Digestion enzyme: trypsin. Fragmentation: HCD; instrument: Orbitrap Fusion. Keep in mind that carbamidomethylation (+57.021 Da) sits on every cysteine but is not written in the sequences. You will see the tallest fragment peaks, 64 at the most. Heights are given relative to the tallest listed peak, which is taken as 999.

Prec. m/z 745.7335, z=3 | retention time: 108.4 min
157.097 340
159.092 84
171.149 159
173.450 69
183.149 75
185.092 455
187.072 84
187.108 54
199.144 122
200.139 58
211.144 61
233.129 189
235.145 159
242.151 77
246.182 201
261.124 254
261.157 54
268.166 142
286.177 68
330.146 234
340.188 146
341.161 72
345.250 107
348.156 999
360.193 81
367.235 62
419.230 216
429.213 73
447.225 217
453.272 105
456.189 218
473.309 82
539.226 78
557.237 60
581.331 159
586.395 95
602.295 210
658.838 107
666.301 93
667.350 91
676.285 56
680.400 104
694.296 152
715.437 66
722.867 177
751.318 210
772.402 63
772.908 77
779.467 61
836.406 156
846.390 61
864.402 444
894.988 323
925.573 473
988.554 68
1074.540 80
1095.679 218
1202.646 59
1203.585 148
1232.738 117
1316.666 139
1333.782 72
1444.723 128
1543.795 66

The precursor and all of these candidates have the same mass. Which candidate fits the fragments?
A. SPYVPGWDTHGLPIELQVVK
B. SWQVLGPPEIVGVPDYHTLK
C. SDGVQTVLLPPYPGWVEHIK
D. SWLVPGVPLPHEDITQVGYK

It's A: SPYVPGWDTHGLPIELQVVK.

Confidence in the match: 0.99
Ions assigned: a_2 at 157.097, immonium W at 159.092, int VV-CO at 171.149, int LP-CO at 183.149, b_2 at 185.092, int VV at 199.144, int LP at 211.144, int PY-CO at 233.129, int LQ at 242.151, y_2 at 246.182, int PY at 261.124, int GLP at 268.166, b_3-H2O at 330.146, int PIE at 340.188, int PGW at 341.161, y_3 at 345.250, b_3 at 348.156, int PYV at 360.193, a_4 at 419.230, b_4-H2O at 429.213, b_4 at 447.225, int LPIE at 453.272, int PGWD at 456.189, y_4 at 473.309, int PGWDT at 557.237, int PIELQ at 581.331, y_5 at 586.395, int PIELQV at 680.400, int PGWDTH at 694.296, y_6 at 715.437, y_16 2+ at 894.988, y_8 at 925.573, y_10 at 1095.679, y_11 at 1232.738, y_12 at 1333.782